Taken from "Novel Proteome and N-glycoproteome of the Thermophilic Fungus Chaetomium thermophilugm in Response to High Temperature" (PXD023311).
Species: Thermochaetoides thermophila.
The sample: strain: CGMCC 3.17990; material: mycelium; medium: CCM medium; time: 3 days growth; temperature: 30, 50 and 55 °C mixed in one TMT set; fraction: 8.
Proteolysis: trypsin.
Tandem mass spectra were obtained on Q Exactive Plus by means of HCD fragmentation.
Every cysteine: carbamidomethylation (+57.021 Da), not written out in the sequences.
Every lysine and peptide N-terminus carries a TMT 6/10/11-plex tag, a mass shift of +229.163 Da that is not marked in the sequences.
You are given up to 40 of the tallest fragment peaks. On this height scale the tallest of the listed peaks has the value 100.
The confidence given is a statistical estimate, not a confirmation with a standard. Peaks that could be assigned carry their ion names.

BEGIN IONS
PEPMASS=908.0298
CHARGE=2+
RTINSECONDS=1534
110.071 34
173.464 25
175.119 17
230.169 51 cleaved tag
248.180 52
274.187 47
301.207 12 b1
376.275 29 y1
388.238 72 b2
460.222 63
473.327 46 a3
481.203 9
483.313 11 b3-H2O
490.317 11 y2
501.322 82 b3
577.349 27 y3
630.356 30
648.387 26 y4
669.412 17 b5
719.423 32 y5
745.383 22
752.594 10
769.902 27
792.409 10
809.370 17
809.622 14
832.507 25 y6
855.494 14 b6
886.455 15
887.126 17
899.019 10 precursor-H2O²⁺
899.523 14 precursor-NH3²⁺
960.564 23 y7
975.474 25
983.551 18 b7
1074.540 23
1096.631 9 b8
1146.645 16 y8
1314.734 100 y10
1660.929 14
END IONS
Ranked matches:
* ASIPAWQLAASNK, probability 99%
Bonds covered: 11 of 12; Protein: Peroxisomal membrane protein PEX14 (CTHT_0043690, G0S8W7); Protein positions: 324-336; Organism: Chaetomium thermophilum; Stretches of unproven order: P4-A5